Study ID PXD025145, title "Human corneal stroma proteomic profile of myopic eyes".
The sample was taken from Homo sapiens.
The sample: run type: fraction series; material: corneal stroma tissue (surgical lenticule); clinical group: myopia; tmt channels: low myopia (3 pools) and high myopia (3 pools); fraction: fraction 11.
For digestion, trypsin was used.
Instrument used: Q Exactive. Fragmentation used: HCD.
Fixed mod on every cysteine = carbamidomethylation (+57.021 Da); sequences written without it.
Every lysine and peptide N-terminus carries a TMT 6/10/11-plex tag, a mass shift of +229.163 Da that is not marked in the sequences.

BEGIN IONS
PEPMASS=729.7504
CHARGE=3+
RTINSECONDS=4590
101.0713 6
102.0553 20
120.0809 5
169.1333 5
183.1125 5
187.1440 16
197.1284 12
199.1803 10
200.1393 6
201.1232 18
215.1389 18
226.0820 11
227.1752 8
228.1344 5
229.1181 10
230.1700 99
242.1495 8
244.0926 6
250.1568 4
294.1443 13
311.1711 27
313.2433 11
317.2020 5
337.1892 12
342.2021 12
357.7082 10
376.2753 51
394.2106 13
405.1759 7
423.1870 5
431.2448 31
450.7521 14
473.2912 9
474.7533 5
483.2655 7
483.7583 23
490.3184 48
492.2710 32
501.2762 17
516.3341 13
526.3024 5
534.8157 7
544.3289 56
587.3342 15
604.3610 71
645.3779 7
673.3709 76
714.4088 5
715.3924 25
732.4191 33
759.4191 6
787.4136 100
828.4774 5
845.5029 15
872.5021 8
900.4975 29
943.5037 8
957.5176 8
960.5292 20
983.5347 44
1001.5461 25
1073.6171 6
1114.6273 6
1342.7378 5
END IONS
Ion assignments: 101.0713 is immonium Q, 102.0553 is immonium E, 187.1440 is internal-LT-CO, 197.1284 is internal-LT-H2O, 199.1803 is internal-LL-CO, 200.1393 is internal-NL-CO, 201.1232 is internal-LD-CO, 215.1389 is internal-LT, 226.0820 is internal-EN-H2O, 227.1752 is internal-LL, 228.1344 is internal-NL, 229.1181 is internal-LD, 230.1700 is cleaved tag, 242.1495 is internal-LQ, 244.0926 is internal-EN, 317.2020 is b1, 342.2021 is internal-LLD, 376.2753 is y1, 431.2448 is b2, 473.2912 is y2-NH3, 490.3184 is y2, 516.3341 is a3, 544.3289 is b3, 587.3342 is y3-NH3, 604.3610 is y3, 645.3779 is a4, 673.3709 is b4, 714.4088 is y4-H2O, 715.3924 is y4-NH3, 732.4191 is y4, 759.4191 is a5, 787.4136 is b5, 828.4774 is y5-NH3, 845.5029 is y5, 872.5021 is a6, 900.4975 is b6, 943.5037 is y6-NH3, 960.5292 is y6, 983.5347 is b7-H2O, 1001.5461 is b7, 1073.6171 is y7, 1114.6273 is b8, 1342.7378 is b10
Sequence: SNLENLTLLDLQNNK [very strong]
Precursor error: -0.9 ppm; Share of listed intensity explained: 81%; Protein match: Keratocan (KERA, O60938); Position in protein: 163-177; Species: Homo sapiens